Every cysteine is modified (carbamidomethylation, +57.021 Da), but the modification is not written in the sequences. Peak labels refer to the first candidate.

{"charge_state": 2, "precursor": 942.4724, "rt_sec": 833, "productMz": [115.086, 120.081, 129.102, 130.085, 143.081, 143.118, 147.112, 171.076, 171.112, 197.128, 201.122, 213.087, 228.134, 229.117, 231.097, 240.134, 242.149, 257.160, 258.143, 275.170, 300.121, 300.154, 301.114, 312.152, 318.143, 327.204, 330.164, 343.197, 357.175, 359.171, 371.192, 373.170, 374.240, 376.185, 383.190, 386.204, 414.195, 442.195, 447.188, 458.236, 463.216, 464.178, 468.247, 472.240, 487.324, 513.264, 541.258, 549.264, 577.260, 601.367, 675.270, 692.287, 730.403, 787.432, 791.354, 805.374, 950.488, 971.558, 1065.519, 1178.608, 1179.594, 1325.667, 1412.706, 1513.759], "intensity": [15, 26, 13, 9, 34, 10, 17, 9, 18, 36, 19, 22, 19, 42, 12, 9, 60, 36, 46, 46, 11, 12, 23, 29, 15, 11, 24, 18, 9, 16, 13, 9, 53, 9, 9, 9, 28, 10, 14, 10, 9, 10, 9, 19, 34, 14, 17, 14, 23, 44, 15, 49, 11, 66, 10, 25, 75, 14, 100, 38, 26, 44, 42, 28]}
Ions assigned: y1 +K (147.112); y2 +Q (275.170); y3 +V (374.240); y4 +L (487.324); y5 +N (601.367); y6 +E (730.403); y7 +G (787.432); y8 +Y (950.488); y9 +D (1065.519); y10 +L (1178.608); y11 +F (1325.667); y12 +S (1412.706); y13 +T (1513.759); b2 +AA (143.081); b3 +V (242.149); b4 +E (371.192); b5 +T (472.240); y1-H2O (129.102); y1-NH3 (130.085); y2-H2O (257.160); y2-NH3 (258.143); b6-H2O (541.258); a2 (115.086); a4 (343.197); internal-AV-CO (143.118); internal-AV (171.112); internal-VE-CO (201.122); internal-ET-H2O (213.087); internal-NL (228.134); internal-VE (229.117); internal-ET (231.097); internal-AVE (300.154); internal-GEN (301.114); internal-NLV (327.204); internal-VET (330.164); internal-ENL (357.175); internal-FLD (376.185); internal-GENL (414.195); internal-SFLD (463.216); internal-YGEN (464.178); Imm-F (120.081)
Rank 1: AAVETSFLDYGENLVQK, probability 99%
Mods: none
Elemental formula: C84H130N20O29
Precursor neutral mass: 1882.930 Da
Residues whose order the peaks leave open: none

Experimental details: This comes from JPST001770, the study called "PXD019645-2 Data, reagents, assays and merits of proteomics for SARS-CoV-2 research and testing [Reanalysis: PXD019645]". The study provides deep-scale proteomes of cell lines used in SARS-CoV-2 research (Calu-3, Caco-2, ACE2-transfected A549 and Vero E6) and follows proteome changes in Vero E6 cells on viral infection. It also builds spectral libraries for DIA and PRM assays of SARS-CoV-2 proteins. Digest: trypsin. Which instrument? Orbitrap Fusion Lumos.